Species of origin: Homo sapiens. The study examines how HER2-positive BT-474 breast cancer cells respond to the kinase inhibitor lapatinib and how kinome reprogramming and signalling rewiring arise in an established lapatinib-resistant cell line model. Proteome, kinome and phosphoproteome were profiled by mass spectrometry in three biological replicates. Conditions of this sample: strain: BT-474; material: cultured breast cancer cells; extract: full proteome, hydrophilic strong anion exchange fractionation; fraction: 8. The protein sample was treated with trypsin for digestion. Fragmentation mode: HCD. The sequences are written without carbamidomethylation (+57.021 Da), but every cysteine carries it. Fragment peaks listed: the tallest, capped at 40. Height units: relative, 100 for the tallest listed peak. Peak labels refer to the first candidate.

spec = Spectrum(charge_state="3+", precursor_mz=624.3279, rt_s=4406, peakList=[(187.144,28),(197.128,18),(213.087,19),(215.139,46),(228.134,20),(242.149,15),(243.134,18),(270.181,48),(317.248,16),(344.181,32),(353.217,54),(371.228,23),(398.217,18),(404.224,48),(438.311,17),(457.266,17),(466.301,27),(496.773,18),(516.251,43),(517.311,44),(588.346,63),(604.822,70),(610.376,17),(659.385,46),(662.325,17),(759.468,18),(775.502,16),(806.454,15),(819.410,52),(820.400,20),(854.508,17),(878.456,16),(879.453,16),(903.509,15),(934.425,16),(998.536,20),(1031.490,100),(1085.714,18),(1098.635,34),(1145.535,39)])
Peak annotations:
  404.224 y3
  517.311 y4
  588.346 y5
  659.385 y6
  819.410 y7
  1031.490 y9
  516.251 y9++
  1145.535 y10
  270.181 b2
  371.228 b3
  353.217 b3-H2O
  466.301 b4-H2O
  187.144 internal IT-CO
  197.128 internal IT-H2O
  213.087 internal PD
  215.139 internal IT
  228.134 internal IN
  243.134 internal IE
  344.181 internal TIE
  457.266 internal ITIE
Rank 1: (carb)-LITIEINPDCAAITQR - 0.99
Modifications: carbamylation on the N-terminus; Formula: C79H135N23O27S; Mass error: +0.0 ppm; Share of listed intensity explained: 66%; Source protein: Catechol O-methyltransferase (COMT, P21964); Location: 136-151; Neutral mass: 1869.962 Da